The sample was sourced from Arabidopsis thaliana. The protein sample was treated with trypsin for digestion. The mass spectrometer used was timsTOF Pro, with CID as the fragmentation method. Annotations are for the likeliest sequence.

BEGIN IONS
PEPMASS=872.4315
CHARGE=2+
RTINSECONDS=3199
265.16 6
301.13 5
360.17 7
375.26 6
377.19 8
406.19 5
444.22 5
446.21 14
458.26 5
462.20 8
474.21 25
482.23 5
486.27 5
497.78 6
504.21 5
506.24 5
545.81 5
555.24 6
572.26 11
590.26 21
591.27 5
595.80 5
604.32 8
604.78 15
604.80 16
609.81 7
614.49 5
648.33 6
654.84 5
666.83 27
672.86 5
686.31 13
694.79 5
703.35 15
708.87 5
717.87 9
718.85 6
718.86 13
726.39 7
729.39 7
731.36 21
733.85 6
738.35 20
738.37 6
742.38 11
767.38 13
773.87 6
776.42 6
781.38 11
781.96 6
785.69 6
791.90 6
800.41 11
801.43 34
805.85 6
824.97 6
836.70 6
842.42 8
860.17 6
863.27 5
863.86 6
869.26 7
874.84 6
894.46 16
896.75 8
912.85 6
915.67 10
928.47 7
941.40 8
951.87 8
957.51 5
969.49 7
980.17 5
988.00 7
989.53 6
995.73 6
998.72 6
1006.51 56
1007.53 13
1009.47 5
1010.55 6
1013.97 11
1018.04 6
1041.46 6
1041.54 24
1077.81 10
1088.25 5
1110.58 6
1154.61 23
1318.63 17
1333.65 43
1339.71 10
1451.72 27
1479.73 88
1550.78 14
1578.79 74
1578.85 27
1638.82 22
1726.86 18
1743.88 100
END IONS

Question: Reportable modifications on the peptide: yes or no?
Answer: No reportable modification.

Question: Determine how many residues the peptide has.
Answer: It contains 15 residues.

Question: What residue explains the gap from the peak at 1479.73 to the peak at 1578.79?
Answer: Gap: 99.06 | Match: valine (V) | Residue mass: 99.07

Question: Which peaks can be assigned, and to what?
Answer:
mz,ion
265.16,y2+
462.20,b5+
590.26,b6+
609.81,b11++
666.83,b12++
686.31,b7-NH3+
703.35,b7+
731.36,b13-H2O++
738.35,y6+
781.38,b14-NH3++
791.90,y13-NH3++
800.41,y13++
894.46,y7+
1006.51,b9+
1041.54,y8+
1154.61,y9+
1339.71,y11+
1451.72,a13+
1479.73,b13+
1550.78,a14+
1578.79,b14+
1638.82,y14-H2O+

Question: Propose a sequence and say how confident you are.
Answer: SGPYGQIFRPDNFVF (confidence 99%)

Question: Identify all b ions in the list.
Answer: b5, b6, b7, b9, b11, b12, b13 and b14.

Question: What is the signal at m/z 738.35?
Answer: The peak at m/z 738.35 comes from y6+, that is, the last 6 residues (PDNFVF), charge 1+.

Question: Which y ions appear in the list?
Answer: y2, y6, y7, y8, y9, y11 and y13.